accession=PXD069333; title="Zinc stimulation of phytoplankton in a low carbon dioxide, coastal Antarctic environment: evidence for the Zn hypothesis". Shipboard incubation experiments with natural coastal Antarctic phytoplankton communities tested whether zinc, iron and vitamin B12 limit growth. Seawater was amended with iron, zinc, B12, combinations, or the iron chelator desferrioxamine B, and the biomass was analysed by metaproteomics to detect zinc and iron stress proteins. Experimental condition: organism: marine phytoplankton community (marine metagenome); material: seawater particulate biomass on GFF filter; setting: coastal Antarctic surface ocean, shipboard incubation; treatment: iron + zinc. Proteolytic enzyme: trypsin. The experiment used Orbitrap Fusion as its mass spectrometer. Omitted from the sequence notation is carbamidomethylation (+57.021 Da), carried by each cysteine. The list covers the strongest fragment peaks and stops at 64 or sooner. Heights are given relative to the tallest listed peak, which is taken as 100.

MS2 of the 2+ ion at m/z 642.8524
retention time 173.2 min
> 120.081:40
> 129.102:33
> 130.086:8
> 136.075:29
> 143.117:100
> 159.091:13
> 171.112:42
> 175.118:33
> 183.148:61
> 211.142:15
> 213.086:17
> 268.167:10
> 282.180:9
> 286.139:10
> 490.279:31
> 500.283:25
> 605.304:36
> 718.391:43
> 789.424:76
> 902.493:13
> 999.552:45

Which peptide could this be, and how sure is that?
* GIDPLALDMLAR, near certain

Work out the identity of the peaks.
143.117 a(2) | 171.112 b(2) | 175.118 y(1) | 183.148 PL-CO internal | 211.142 PL internal | 213.086 DP internal | 282.180 PLA internal | 286.139 b(3) | 490.279 y(4) | 500.283 y(9)²⁺ | 605.304 y(5) | 718.391 y(6) | 789.424 y(7) | 999.552 y(9)

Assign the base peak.
m/z 143.117 is a(2): the first 2 residues (GI), charge 1+, minus CO.

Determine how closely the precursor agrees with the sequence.
That is an error of -0.4 ppm, since the calculated m/z is 642.8527.

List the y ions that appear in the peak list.
y1, y4, y5, y6, y7 and y9.